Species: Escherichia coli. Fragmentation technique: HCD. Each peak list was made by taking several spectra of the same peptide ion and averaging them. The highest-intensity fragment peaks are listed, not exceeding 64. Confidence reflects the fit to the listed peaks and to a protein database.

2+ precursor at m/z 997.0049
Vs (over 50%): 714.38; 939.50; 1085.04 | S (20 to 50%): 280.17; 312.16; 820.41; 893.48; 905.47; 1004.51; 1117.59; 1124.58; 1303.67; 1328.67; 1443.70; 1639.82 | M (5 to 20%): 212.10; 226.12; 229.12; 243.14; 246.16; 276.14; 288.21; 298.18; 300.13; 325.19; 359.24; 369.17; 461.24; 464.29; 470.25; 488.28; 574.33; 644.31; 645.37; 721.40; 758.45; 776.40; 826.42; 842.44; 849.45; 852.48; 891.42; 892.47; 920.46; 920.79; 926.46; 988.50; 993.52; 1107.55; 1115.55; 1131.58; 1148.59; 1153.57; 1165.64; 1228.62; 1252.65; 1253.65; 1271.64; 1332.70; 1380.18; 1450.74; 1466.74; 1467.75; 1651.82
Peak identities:
246.16 → y2+ +AR
776.40 → y7+
891.42 → y8+ +D
1004.51 → y9+ +L
1117.59 → y10+ +L
1303.67 → y11+ +W
1450.74 → y12+ +F
1651.82 → y14+ +NS
826.42 → y14++
939.50 → y16++ +LL
229.12 → b2+ +DL
988.50 → p-NH3++
Shortlist:
1) DLLNSFWLLDSEKGEAR	99%
PTMs: none | Elemental formula: C89H137N23O29 | Theoretical neutral mass: 1991.9953 Da | Intensity explained: 20% | Cleavages seen: 10 of 16 | Protein: Autonomous glycyl radical cofactor (grcA, P68066) | Protein positions: 14-30 | Species: Escherichia coli | Stretches of unproven order: N4-S5, S11-E15, A16-R17